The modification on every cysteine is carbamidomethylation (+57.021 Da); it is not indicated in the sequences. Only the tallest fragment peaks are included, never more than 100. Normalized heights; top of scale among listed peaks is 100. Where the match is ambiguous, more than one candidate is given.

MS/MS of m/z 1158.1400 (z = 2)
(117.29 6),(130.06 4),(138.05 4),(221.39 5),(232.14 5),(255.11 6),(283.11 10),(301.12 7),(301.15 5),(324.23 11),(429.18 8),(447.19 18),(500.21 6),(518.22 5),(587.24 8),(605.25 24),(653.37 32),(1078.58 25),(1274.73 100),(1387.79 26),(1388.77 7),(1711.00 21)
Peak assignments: 232.14 -> y2 +GR | 653.37 -> y6 | 1078.58 -> y10 | 1274.73 -> y12 +PV | 1387.79 -> y13 +L | 1711.00 -> y16 +PLL | 447.19 -> b3 +(ac)-EFQ | 518.22 -> b4 +A | 605.25 -> b5 +S | 301.12 -> b2-18 | 429.18 -> b3-18 | 500.21 -> b4-18 | 587.24 -> b5-18 | 324.23 -> PLL internal
Putative peptide: (ac)-EFQASPLLLPVPTQVPQPVGR (confidence 35%)
Observed mass: 2314.265 Da

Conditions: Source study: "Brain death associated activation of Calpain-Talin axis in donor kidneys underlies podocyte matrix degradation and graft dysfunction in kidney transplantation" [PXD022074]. Species sampled: Homo sapiens. Enzymatic digestion was performed using trypsin. The instrument in this experiment was Q Exactive HF.